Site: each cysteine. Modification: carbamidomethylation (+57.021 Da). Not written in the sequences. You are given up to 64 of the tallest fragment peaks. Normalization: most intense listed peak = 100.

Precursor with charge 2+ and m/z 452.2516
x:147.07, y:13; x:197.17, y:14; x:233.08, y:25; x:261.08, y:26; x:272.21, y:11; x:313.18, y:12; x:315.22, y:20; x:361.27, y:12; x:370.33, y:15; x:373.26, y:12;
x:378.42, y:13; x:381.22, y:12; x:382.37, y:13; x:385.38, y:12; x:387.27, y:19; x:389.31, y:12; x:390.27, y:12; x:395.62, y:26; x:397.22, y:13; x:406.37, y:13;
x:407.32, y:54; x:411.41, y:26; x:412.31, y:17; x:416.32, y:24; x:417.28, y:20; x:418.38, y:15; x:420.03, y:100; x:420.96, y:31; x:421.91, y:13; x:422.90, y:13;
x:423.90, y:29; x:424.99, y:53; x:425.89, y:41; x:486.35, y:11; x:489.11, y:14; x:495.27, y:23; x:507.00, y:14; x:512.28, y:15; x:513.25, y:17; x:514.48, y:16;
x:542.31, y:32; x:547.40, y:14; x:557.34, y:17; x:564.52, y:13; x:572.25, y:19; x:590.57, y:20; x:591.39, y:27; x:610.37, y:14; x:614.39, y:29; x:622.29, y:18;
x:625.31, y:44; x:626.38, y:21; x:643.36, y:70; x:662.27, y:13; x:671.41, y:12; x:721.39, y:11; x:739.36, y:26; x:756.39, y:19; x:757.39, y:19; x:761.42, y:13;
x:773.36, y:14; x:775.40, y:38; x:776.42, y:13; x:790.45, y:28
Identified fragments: y7 = 643.36 | b6-H2O = 625.31 | y8 = 790.45 | y3 or b2 = 261.08 | b8-H2O = 739.36 | a2 = 233.08 | y5 = 417.28 | b8 = 757.39 | y8-NH3 = 773.36 | y1 = 147.07 | b3 = 390.27
Assignment: LFEPVGGGK, probability 70%; M(+15.99)LTINPAK, probability 10%
Different peptides fit this precursor.

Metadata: The digesting enzyme was trypsin. The experiment used CID for fragmentation. Fragments were measured at unit resolution, so match them within 0.5 m/z.